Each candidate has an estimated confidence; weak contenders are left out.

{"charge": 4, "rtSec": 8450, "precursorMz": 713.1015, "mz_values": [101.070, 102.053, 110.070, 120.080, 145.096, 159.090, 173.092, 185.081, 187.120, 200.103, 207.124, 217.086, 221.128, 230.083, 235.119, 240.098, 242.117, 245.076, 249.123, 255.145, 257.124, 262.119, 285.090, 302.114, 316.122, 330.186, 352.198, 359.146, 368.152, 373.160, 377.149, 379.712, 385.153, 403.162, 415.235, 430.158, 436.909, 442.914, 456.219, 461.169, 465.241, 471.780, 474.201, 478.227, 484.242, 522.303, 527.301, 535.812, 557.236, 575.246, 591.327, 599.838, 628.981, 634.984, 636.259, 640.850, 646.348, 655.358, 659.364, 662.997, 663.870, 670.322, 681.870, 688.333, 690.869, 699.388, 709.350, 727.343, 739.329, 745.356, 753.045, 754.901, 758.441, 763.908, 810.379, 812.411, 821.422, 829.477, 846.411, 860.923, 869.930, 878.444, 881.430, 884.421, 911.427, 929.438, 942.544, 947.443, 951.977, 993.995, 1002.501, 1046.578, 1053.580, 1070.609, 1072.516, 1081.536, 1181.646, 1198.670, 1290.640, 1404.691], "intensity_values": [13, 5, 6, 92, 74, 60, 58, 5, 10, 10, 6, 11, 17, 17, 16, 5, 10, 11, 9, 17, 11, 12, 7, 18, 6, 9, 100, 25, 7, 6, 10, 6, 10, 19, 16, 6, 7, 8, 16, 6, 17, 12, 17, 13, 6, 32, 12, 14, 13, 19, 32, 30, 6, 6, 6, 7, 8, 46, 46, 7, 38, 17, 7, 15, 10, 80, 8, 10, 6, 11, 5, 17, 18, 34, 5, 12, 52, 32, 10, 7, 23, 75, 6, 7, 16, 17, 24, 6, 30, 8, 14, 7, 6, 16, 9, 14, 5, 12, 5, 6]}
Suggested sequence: TAWDTLGTTFNDEAQQQLAVHGLPHV - 99%
PTMs: none
Monoisotopic mass: 2848.3780 Da
Share of listed intensity explained: 84%
Bond coverage: 21 of 25
Source protein: GLOBIN domain-containing protein (HPBE_LOCUS7986, A0A183FL83)
Species: Heligmosomoides polygyrus
Fragment assignments:
101.07 imm Q
110.07 imm H
120.08 imm F
145.10 a(2)
159.09 imm W
173.09 b(2)
200.10 internal-AQ
207.12 internal-PH-CO
221.13 internal-TF-CO
235.12 internal-PH
245.08 internal-DE
249.12 internal-TF
255.15 y(2)
257.12 internal-QQ
262.12 internal-FN
302.11 internal-WD
330.19 y(6)++
352.20 y(3)
377.15 internal-FND
385.15 internal-WDT-H2O
403.16 internal-WDT
415.24 y(8)++
430.16 internal-NDEA
442.91 y(12)+++
456.22 internal-AQQQ
471.78 y(9)++
474.20 b(4)
522.30 y(5)
527.30 y(10)-NH3++
535.81 y(10)++
557.24 b(5)-H2O
575.25 b(5)
591.33 y(11)-NH3++
599.84 y(11)++
634.98 y(17)+++
655.36 y(12)-NH3++
659.36 y(6)
663.87 y(12)++
670.32 b(6)-H2O
688.33 b(6)
690.87 y(13)-NH3++
699.39 y(13)++
727.34 b(7)-H2O
745.36 b(7)
754.90 y(14)-H2O++
758.44 y(7)
763.91 y(14)++
812.41 y(15)-H2O++
821.42 y(15)++
829.48 y(8)
846.41 b(8)
869.93 y(16)-NH3++
878.44 y(16)++
929.44 b(9)-H2O
942.54 y(9)
947.44 b(9)
951.98 y(17)++
994.00 y(18)-NH3++
1002.50 y(18)++
1053.58 y(10)-NH3
1070.61 y(10)
1072.52 y(20)-H2O++
1081.54 y(20)++
1181.65 y(11)-NH3
1198.67 y(11)

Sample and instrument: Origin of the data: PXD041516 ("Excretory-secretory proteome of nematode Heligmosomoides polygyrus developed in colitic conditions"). The sample under study is from Heligmosomoides polygyrus bakeri. Sample details: material: excretory-secretory products; time: L4 stage (6 days post infection). The peptides result from digestion with trypsin. For these measurements the instrument was LTQ Orbitrap Elite.